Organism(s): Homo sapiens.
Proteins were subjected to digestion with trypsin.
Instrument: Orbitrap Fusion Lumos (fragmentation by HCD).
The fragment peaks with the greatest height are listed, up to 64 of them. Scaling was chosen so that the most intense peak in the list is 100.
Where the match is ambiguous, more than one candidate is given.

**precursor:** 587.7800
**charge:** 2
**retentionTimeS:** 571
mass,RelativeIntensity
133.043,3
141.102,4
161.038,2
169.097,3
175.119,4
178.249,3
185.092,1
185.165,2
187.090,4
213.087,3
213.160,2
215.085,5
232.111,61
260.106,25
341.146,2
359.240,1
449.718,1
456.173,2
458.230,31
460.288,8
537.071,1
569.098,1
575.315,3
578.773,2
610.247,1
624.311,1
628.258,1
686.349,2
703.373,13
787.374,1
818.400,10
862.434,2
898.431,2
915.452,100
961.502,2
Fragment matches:
m/z 175.12: y1
m/z 359.24: y3
m/z 460.29: y4
m/z 575.32: y5
m/z 703.37: y6
m/z 818.40: y7
m/z 915.45: y8
m/z 458.23: y8^2
m/z 260.11: b2
m/z 686.35: y6-NH3
m/z 898.43: y8-NH3
m/z 449.72: y8-NH3^2
m/z 133.04: a1
m/z 232.11: a2
m/z 578.77: precursor-H2O^2
m/z 185.09: internal PD-CO
m/z 213.09: internal PD
m/z 341.15: internal PDQ
m/z 456.17: internal PDQD
m/z 628.26: internal PDQDTA
Putative peptide: C(+57.02)VPDQDTAIR
Certainty: high, 99%
Mass error: +0.5 ppm | Share of listed intensity explained: 90% | Measured neutral mass: 1173.545 Da | Order taken from the database: C1-V2, A8-I9